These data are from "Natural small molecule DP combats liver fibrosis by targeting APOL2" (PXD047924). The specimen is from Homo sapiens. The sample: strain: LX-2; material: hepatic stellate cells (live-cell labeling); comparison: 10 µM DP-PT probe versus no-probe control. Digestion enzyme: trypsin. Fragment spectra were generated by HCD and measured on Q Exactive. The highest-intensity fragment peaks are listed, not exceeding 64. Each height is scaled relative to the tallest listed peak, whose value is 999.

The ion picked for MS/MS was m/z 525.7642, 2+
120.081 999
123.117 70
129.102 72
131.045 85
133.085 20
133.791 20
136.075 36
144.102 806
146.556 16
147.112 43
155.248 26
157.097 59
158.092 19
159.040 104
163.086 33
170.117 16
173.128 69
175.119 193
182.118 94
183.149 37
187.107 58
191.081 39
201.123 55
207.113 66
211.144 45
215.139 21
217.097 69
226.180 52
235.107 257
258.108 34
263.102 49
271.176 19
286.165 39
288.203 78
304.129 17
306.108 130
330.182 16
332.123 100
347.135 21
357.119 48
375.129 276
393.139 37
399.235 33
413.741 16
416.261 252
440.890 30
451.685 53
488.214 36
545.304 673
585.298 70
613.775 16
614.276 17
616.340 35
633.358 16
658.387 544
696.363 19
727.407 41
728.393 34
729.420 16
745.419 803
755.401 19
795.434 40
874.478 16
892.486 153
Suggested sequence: (+43.01)-DFSLEQLR (85%); something unlisted (15%)
Mods: carbamylation on the N-terminus; Calculated monoisotopic mass: 1049.5142 Da; Mass error: -0.3 ppm; Explained intensity: 70%; Cleavages seen: 7 of 7; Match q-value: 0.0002; From protein: Membrane-associated progesterone receptor component 2 (PGRMC2, O15173); Location: 102-109; Species: Homo sapiens; Neutral mass: 1049.514 Da
Peaks accounted for: 175.119 (y_1+), 288.203 (y_2+), 416.261 (y_3+), 545.304 (y_4+), 658.387 (y_5+), 745.419 (y_6+), 892.486 (y_7+), 159.040 (b_1+), 306.108 (b_2+), 393.139 (b_3+), 158.092 (y_1-NH3+), 271.176 (y_2-NH3+), 399.235 (y_3-NH3+), 727.407 (y_6-H2O+), 728.393 (y_6-NH3+), 874.478 (y_7-H2O+), 375.129 (b_3-H2O+), 488.214 (b_4-H2O+), 131.045 (a_1+), 173.128 (int(SL-CO)), 201.123 (int(SL)), 207.113 (int(FS-CO)), 217.097 (int(FS-H2O)), 235.107 (int(FS)), 258.108 (int(EQ)), 120.081 (imm. F)